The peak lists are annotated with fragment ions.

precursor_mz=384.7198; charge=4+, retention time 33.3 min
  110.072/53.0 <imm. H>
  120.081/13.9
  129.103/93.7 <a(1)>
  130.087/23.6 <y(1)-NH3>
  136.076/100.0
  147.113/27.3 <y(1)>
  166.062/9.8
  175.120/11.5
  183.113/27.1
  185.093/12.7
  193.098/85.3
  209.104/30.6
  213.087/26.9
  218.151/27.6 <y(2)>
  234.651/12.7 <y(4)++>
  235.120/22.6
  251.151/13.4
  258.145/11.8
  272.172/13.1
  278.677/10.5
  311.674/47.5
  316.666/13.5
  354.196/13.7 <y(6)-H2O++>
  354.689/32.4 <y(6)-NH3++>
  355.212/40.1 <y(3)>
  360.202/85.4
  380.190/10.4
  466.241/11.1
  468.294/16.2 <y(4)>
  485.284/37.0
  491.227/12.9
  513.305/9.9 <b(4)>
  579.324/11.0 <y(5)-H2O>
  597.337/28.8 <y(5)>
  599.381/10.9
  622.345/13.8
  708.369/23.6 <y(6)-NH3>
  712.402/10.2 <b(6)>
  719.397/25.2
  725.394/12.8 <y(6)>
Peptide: (fo)-KKLDAQVQELHAK 60% or KK(fo)LDAQVQELHAK 15% or K(fo)KLDAQVQELHAK 10%
The peaks do not settle the modification site.
Measured neutral mass: 1534.850 Da

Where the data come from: The study's record names Homo sapiens and Mus musculus. Conditions of this sample: material: cortex; genotype: wild type; treatment: immunoprecipitation with anti-CUL3; time: adult; extract: immunoprecipitate. Cleavage enzyme: trypsin. Instrument used: Q Exactive. Fragmentation used: HCD.